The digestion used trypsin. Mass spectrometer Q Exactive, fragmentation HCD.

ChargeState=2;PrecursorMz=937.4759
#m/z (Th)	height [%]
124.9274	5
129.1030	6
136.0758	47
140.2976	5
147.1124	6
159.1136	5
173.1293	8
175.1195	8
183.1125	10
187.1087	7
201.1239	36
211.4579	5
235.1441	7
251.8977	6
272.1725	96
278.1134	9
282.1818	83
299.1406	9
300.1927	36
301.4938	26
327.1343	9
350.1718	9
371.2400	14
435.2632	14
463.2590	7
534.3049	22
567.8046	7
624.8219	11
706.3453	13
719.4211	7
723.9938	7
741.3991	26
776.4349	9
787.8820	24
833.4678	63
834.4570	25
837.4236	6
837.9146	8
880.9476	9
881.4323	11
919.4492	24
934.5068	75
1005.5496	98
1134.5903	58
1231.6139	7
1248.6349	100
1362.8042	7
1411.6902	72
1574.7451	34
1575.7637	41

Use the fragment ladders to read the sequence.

The precursor is at m/z 937.4759, its charge is 2+, and its neutral mass is 1872.937 Da.

From a start of water plus a proton (19.018), the y ions read from the C-terminal end:
y1 175.1195: +156.1017 = R
y2 272.1725: +97.0530 = P
y3 371.2400: +99.0675 = V
y4 534.3049: +163.0649 = Y
y5 719.4211: +185.1162 = K(+57.02)
y6 776.4349: +57.0138 = G
y7 833.4678: +57.0329 = G
y8 934.5068: +101.0390 = T
y9 1005.5496: +71.0428 = A
y10 1134.5903: +129.0407 = E
y11 1248.6349: +114.0446 = N
y12 1411.6902: +163.0553 = Y
y13 1574.7451: +163.0549 = Y
How far from the last y ion to MH+? 299.20 = a gap of unknown composition

b ions: N-terminus first, starting mass one proton (1.007):
b2 201.1239: +200.1166 = a gap that could be L/I + S, or T + V
b3 300.1927: +99.0688 = V
b4 463.2590: +163.0663 = Y

So far the sequence reads [gap 200.1166]VYYNEATGGK[+57.0215]YVPR, with masses in place of the unread parts.

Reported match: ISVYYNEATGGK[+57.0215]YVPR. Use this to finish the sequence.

- IS: calculated 200.116, observed 200.1166
Calculated mass 1872.937 Da; observed 1872.937 Da.

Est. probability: 90%
What each peak is:
175.1195: y(1)
272.1725: y(2)
371.2400: y(3)
534.3049: y(4)
719.4211: y(5)
776.4349: y(6)
833.4678: y(7)
934.5068: y(8)
1005.5496: y(9)
1134.5903: y(10)
567.8046: y(10)^2+
1248.6349: y(11)
624.8219: y(11)^2+
1411.6902: y(12)
706.3453: y(12)^2+
1574.7451: y(13)
787.8820: y(13)^2+
837.4236: y(14)^2+
880.9476: y(15)^2+
201.1239: b(2)
300.1927: b(3)
463.2590: b(4)
1231.6139: y(11)-NH3
183.1125: b(2)-H2O
282.1818: b(3)-H2O
173.1293: a(2)
435.2632: a(4)
159.1136: SV-CO internal
187.1087: SV internal
278.1134: YN internal
299.1406: YY-CO internal
327.1343: YY internal
350.1718: SVY internal
136.0758: imm(Y)